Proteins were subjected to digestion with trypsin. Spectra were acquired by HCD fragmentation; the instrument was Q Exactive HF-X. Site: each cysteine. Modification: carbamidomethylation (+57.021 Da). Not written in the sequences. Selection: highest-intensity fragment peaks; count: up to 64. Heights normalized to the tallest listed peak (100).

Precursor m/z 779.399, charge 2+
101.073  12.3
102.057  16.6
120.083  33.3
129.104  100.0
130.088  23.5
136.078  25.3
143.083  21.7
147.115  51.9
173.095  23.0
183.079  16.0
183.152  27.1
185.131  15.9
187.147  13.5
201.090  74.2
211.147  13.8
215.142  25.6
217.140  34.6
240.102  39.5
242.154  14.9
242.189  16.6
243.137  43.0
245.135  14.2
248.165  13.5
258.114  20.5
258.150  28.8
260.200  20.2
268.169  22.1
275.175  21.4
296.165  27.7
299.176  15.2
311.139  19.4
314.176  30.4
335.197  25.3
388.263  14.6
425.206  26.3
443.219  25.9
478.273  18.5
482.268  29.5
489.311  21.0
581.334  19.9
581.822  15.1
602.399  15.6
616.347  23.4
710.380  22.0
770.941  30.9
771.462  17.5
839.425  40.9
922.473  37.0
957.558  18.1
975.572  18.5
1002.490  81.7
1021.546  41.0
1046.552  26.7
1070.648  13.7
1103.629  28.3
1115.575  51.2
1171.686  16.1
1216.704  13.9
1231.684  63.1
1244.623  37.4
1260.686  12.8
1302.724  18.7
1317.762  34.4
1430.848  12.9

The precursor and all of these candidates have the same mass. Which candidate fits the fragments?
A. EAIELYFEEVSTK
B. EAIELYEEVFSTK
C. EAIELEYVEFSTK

EAIELYEEVFSTK, labeled B. b and y ions with a match: 10 for A, 13 for B and 11 for C.

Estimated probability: 99%
Marked peaks: y1+ (147.115), y2+ (248.165), y3+ (335.197), y4+ (482.268), y5+ (581.334), y6+ (710.380), y7+ (839.425), y8+ (1002.490), y9+ (1115.575), y10+ (1244.623), b2+ (201.090), b3+ (314.176), b4+ (443.219), y1-H2O+ (129.104), y1-NH3+ (130.088), b2-H2O+ (183.079), b3-H2O+ (296.165), b4-H2O+ (425.206), a1+ (102.057), a2+ (173.095), imm F (120.083), imm Y (136.078)
Probably co-isolated: KLTIQEMILTLQK (2+), giving b2+ (242.189), y2+ (275.175), y3+ (388.263), y4+ (489.311), y5+ (602.399), b8+ (957.558), y8+ (975.572), b9+ (1070.648), y9+ (1103.629), b10+ (1171.686), y11+ (1317.762), y12+ (1430.848)